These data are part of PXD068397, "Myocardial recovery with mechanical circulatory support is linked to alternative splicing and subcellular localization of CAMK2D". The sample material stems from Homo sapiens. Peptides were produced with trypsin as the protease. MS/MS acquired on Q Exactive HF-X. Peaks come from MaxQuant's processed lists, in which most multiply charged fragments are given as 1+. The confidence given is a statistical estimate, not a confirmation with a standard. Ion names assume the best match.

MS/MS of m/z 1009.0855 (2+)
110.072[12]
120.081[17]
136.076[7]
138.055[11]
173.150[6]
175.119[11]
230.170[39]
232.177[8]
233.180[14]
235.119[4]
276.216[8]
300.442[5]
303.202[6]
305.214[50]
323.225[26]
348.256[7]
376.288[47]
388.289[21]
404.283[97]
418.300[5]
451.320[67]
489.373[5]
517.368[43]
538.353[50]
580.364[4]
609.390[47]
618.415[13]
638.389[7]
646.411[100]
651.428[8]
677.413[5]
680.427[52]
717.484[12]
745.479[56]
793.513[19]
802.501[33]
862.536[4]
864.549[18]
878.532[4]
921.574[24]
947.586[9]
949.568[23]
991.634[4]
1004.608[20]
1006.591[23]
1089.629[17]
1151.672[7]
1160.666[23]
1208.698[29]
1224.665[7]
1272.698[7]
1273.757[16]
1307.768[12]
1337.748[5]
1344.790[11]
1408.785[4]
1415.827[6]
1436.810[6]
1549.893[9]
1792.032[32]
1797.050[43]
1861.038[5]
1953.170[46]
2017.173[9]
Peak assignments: y1 (451.320), y2 (538.353), y3 (609.390), y4 (680.427), y5 (793.513), y6 (864.549), y10 (1272.698), b1 (404.283), b2 (517.368), b3 (646.411), b4 (745.479), b5 (802.501), b6 (949.568), b7 (1006.591), b9 (1224.665), b10 (1337.748), b11 (1408.785), y7-CH4SO (947.586), y8-CH4SO (1004.608), y9-CH4SO (1151.672), y10-CH4SO (1208.698), y11-CH4SO (1307.768), y12-CH4SO (1436.810), y13-CH4SO (1549.893), b8-CH4SO (1089.629), b9-CH4SO (1160.666), b10-CH4SO (1273.757), b11-CH4SO (1344.790), b12-CH4SO (1415.827), a1 (376.288), a2 (489.373), a3 (618.415), a4 (717.484), a6 (921.574), p (2017.173), immonium F (120.081), intact tag (305.214)
Candidate: (tmtpro)-VLEVGFGM(ox)AIAASK(tmtpro) [0.99]
Mods: a TMTpro tag on the N-terminus, oxidation on M8 and a TMTpro tag on K14
Molecular formula: C79[13C]14H155N17[15N]4O25S
Error: -0.5 ppm
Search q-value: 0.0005
From protein: Guanidinoacetate N-methyltransferase (GAMT, Q14353)
Organism: Homo sapiens
Neutral mass: 2016.156 Da